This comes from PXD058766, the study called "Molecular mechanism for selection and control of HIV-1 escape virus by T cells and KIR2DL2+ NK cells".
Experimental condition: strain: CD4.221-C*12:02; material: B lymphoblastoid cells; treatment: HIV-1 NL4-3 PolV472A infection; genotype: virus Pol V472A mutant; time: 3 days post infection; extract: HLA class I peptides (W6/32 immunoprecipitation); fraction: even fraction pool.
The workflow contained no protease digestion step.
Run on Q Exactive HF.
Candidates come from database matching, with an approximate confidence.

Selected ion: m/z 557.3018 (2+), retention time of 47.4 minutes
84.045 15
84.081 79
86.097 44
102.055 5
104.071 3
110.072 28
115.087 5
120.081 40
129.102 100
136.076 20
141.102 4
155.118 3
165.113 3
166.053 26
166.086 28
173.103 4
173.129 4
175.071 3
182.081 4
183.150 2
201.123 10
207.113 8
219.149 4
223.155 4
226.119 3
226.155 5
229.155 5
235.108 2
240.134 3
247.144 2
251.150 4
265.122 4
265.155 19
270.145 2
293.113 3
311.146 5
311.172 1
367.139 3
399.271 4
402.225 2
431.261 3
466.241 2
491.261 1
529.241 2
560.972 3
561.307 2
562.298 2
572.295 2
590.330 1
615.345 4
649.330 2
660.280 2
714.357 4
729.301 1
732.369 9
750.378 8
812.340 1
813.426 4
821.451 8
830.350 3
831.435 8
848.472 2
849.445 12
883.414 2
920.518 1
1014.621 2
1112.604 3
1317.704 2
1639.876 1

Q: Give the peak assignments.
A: 166.086 is y(1), 265.155 is y(2), 235.108 is b(2), 491.261 is b(4), 562.298 is b(5), 649.330 is b(6), 750.378 is b(7), 849.445 is b(8), 247.144 is y(2)-H2O, 732.369 is b(7)-H2O, 831.435 is b(8)-H2O, 207.113 is a(2), 821.451 is a(8), 84.045 is imm. Q-NH3, 84.081 is imm. K-NH3, 120.081 is imm. F

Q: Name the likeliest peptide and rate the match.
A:
  FSKQASTVVF 99%